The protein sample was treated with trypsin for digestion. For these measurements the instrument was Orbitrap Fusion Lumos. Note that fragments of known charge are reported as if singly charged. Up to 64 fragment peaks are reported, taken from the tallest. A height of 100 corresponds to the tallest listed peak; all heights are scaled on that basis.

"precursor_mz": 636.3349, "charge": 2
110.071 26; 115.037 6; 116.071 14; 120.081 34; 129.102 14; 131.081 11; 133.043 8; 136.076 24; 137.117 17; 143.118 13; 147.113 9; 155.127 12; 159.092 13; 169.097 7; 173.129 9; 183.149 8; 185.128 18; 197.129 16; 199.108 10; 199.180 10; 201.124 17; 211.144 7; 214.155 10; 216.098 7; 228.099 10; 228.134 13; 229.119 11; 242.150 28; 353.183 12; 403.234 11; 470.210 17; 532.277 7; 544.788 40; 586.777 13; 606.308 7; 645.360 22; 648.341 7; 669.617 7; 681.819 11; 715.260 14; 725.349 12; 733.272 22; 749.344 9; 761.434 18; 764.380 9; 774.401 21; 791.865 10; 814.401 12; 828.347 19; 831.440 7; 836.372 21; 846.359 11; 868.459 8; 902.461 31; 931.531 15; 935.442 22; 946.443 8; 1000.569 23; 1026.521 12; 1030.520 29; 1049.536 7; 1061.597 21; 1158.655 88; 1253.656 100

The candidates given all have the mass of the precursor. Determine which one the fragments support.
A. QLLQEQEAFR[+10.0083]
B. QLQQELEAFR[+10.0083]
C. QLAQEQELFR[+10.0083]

Candidate B, QLQQELEAFR[+10.0083]. Matched b and y ions per candidate: 5 for A, 8 for B and 4 for C.

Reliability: confident
Fragment matches: imm. F at 120.081 | y7+ at 902.461 | y8+ at 1030.520 | b2+ at 242.150 | y5+ at 645.360 | y6+ at 774.401 | y1+ at 185.128 | b3-NH3+ at 353.183 | y3+ at 403.234 | a2+ at 214.155 | y4+ at 532.277